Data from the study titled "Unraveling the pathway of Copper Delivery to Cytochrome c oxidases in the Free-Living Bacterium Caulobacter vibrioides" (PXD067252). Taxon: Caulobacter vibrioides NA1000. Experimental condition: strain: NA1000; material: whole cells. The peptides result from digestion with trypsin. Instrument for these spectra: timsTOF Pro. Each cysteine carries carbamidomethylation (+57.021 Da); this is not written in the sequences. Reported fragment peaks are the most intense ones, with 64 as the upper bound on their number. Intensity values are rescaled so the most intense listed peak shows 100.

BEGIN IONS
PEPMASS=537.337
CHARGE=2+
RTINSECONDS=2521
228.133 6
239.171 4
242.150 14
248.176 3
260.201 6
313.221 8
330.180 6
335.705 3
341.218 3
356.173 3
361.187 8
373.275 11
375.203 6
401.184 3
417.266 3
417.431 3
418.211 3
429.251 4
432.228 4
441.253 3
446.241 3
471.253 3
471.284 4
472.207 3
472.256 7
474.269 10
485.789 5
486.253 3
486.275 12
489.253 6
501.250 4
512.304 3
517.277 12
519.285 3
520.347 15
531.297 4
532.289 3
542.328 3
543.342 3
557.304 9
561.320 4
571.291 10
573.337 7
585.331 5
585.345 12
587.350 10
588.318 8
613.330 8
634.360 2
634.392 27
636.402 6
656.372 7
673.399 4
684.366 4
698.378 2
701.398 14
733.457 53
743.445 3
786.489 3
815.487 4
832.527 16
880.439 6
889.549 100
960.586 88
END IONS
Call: IAGVVNFILK
Confidence: near certain, 99%
Could also be: -
PTMs: none; Theoretical neutral mass: 1072.6645 Da; Matched intensity: 61%; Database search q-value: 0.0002; From protein: TonB-dependent receptor (CCNA_02910, A0A0H3CBS1); Taxon: Caulobacter vibrioides; Neutral mass: 1072.659 Da; Termini: one end was not made by the enzyme
Peaks accounted for: AGV internal 228.133 | b3 242.150 | a4 313.221 | b4 341.218 | VNF internal 361.187 | NFI internal 375.203 | VNFI internal 474.269 | y4 520.347 | y5 634.392 | a7 673.399 | b7-NH3 684.366 | b7 701.398 | y6 733.457 | y7 832.527 | y8 889.549 | y9 960.586